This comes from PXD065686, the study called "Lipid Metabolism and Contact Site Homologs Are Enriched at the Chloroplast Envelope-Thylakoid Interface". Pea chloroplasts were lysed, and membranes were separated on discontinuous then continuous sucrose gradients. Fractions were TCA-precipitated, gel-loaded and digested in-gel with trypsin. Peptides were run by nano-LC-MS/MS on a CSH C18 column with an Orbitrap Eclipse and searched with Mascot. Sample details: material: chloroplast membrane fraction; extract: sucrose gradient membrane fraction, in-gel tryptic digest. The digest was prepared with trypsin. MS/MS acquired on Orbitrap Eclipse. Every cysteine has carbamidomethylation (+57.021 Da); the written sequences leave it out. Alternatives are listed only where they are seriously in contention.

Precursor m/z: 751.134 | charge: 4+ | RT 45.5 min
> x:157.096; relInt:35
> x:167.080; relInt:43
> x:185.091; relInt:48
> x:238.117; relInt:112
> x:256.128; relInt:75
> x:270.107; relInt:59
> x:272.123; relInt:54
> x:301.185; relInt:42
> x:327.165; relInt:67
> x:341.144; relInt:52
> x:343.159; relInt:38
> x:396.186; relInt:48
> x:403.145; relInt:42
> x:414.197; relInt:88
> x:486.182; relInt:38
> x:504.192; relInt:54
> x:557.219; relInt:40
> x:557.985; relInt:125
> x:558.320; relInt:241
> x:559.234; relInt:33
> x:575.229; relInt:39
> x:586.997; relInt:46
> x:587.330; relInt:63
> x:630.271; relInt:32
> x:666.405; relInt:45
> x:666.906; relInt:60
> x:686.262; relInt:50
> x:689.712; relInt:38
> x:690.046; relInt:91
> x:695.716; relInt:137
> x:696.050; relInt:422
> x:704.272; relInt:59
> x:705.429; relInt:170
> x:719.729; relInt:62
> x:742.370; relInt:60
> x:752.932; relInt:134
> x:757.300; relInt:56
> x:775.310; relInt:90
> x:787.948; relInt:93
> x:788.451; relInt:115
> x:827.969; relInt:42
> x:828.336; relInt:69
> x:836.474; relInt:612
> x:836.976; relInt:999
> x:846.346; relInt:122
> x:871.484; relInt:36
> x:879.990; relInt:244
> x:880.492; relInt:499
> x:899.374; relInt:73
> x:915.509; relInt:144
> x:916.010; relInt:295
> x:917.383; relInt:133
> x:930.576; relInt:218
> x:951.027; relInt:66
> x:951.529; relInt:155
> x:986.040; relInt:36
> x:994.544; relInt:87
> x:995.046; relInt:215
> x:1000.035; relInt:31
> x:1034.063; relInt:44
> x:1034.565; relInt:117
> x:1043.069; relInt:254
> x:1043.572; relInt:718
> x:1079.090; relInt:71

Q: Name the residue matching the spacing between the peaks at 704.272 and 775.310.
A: For a gap of 71.038, the match is alanine (A), with residue mass 71.037.

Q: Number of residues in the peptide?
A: 32 amino acid residues.

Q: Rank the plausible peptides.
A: ASEDTAEAAAPSAASPAGDTATKPKPPPIGPK (0.99)

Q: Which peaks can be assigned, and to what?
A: 157.096: internal-PS-CO | 167.080: internal-PS-H2O | 185.091: internal-PS | 238.117: internal-APS-H2O | 256.128: internal-APS | 270.107: b3-H2O | 272.123: internal-AEA | 301.185: y3 | 327.165: internal-AAPS | 341.144: internal-PAGD | 343.159: internal-AEAA | 403.145: b4 | 414.197: internal-PSAAS | 486.182: b5-H2O | 504.192: b5 | 557.219: b6-H2O | 557.985: y17^3 | 558.320: y17^3 iso1 | 575.229: b6 | 586.997: y18^3 | 587.330: y18^3 iso1 | 666.405: y13^2 | 666.906: y13^2 iso1 | 686.262: b7-H2O | 695.716: y22^3 | 704.272: b7 | 705.429: y7 | 757.300: b8-H2O | 775.310: b8 | 787.948: y16^2 | 788.451: y16^2 iso1 | 828.336: b9-H2O | 836.474: y17^2 | 836.976: y17^2 iso1 | 846.346: b9 | 871.484: y18-NH3^2 | 879.990: y18^2 | 880.492: y18^2 iso1 | 899.374: b10-H2O | 915.509: y19^2 | 916.010: y19^2 iso1 | 917.383: b10 | 930.576: y9 | 951.027: y20^2 | 994.544: y21^2 | 1034.063: y22-H2O^2 | 1034.565: y22-NH3^2 | 1043.069: y22^2

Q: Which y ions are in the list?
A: y3, y7, y9, y13, y16, y17, y18, y19, y20, y21 and y22.

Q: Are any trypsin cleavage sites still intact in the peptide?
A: None were missed.